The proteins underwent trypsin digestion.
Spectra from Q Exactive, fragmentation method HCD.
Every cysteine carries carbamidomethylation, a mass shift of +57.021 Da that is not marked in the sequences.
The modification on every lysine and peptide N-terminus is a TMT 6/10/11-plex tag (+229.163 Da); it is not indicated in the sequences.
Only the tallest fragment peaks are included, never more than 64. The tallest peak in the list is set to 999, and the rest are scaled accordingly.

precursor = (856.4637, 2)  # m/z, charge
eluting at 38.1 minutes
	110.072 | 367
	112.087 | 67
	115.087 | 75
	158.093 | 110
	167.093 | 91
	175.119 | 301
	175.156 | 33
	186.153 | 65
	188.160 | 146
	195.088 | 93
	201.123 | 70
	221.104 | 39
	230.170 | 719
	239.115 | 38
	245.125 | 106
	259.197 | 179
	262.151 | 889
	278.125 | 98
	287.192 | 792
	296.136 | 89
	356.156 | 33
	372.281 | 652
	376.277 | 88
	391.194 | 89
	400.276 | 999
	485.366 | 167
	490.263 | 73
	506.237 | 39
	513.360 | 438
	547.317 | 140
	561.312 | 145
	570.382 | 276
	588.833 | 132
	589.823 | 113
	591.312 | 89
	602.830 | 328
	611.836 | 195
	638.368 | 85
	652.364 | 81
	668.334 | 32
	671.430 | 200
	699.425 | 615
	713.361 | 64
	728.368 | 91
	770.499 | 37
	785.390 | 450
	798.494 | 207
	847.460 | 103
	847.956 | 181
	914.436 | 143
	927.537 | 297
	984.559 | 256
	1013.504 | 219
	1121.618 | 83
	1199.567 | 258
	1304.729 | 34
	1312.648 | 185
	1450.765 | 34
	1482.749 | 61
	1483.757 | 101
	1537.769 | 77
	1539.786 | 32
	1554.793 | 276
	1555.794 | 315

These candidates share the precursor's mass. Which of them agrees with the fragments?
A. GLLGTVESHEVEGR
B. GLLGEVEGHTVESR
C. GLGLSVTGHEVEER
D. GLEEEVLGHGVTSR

GLLGEVEGHTVESR, option B. Count the b and y ions that match: 10 for A, 23 for B, 6 for C and 7 for D.

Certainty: confident
Annotated peaks: 400.276 (b2) | 262.151 (y2) | 287.192 (b1) | 230.170 (intact tag) | 372.281 (a2) | 699.425 (b5) | 785.390 (y7) | 513.360 (b3) | 110.072 (immonium H) | 602.830 (b10-H2O²⁺) | 175.119 (y1) | 927.537 (b7) | 570.382 (b4) | 1199.567 (y11) | 984.559 (b8) | 1013.504 (y9) | 798.494 (b6) | 671.430 (a5) | 611.836 (b10²⁺) | 1312.648 (y12) | 847.956 (prec-NH3²⁺) | 259.197 (a1) | 485.366 (a3) | 561.312 (b9²⁺) | 914.436 (y8) | 158.093 (y1-NH3) | 245.125 (y2-NH3) | 847.460 (prec-H2O²⁺) | 278.125 (int(GHT-H2O)) | 195.088 (int(GH)) | 167.093 (int(GH-CO)) | 728.368 (y6) | 391.194 (y3) | 296.136 (int(GHT)) | 591.312 (y5) | 1121.618 (b9) | 652.364 (b11-H2O²⁺) | 490.263 (y4) | 201.123 (int(TV)) | 112.087 (immonium R-NH3) | 221.104 (int(HT-H2O)) | 239.115 (int(HT)) | 770.499 (a6) | 1450.765 (b12)